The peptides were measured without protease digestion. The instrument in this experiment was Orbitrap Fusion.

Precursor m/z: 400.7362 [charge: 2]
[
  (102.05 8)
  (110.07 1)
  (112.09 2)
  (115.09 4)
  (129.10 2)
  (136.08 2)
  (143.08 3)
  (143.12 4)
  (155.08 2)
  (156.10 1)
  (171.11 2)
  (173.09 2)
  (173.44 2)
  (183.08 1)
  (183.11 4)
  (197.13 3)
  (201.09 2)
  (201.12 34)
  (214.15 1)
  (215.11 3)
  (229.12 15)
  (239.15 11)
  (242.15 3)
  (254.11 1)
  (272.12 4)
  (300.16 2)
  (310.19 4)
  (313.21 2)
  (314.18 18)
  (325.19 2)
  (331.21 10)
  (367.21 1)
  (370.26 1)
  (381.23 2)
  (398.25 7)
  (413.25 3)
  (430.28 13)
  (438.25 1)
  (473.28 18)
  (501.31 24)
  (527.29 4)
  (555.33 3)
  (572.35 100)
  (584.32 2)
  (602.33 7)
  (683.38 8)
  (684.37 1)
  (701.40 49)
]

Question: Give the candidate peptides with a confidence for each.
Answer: VEAAVRGV - very strong

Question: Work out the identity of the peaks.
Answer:
331.21	y3
430.28	y4
501.31	y5
572.35	y6
701.40	y7
229.12	b2
300.16	b3
683.38	b7
314.18	y3-NH3
413.25	y4-NH3
555.33	y6-NH3
684.37	y7-NH3
201.12	a2
115.09	AA-CO internal
143.08	AA internal
143.12	AV-CO internal
171.11	AV internal
173.09	EA-CO internal
183.08	EA-H2O internal
201.09	EA internal
242.15	AAV internal
254.11	EAA-H2O internal
272.12	EAA internal
398.25	AAVR internal
102.05	E immonium
112.09	R-NH3 immonium

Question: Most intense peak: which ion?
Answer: m/z: 572.35 | Ion: y6 | Description: the last 6 residues (AAVRGV), charge 1+

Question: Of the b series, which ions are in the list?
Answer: b2, b3 and b7.

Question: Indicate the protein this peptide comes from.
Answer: Centromere protein X (CENPX, A8MT69), residues 47 to 54.